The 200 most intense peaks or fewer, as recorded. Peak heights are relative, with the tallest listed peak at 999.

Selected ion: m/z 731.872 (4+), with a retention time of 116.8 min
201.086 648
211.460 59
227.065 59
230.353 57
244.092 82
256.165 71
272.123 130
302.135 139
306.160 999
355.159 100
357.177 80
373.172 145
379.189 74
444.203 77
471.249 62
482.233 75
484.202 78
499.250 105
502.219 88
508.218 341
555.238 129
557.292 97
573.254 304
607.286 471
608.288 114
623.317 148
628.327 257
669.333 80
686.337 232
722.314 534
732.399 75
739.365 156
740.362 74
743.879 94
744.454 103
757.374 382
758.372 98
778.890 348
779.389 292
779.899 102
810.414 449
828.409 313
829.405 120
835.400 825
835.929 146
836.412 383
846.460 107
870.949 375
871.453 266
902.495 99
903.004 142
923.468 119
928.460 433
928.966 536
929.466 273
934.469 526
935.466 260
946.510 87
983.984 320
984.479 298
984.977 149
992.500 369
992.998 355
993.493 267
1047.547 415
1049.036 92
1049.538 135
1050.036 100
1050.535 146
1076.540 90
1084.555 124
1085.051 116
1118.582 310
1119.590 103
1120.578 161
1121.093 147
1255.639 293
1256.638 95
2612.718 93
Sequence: AETAEALAALQDALATEHALVLDVSDMR [99%]
Mods: none
Explained intensity: 79%
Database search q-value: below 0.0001
Protein's organism: Paracoccus denitrificans
Observed mass: 2923.459 Da
Annotation: b2 201.086; internal QD 244.092; internal ALA 256.165; internal AEA 272.123; b3 302.135; y2 306.160; b4-18 355.159; internal LQD 357.177; b4 373.172; b5-18 484.202; b5 502.219; y4 508.218; b6-18 555.238; y15^3 557.292; b6 573.254; y5 607.286; y5+i 608.288; y11^2 628.327; b7 686.337; y6 722.314; b8-18 739.365; b8-18+i 740.362; b8 757.374; b8+i 758.372; y14^2 778.890; y14^2+i 779.389; b9 828.409; b9+i 829.405; y7 835.400; y16^2 870.949; y16^2+i 871.453; y17^2 928.460; y17^2+i 928.966; y17^2+2i 929.466; y8 934.469; y8+i 935.466; y18-17^2 983.984; y18-17^2+i 984.479; y18-17^2+2i 984.977; y18^2 992.500; y18^2+i 992.998; y18^2+2i 993.493; y9 1047.547; y19^2 1049.036; y19^2+i 1049.538; y19^2+2i 1050.036; y19^2+3i 1050.535; y20^2 1084.555; y20^2+i 1085.051; y10 1118.582; y10+i 1119.590

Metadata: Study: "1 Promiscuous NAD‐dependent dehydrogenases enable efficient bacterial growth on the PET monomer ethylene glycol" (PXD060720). In terms of species, the sample is from Paracoccus denitrificans SD1. Experimental condition: material: cells. Digest: trypsin. MS/MS on Orbitrap Exploris 480, fragmentation by HCD.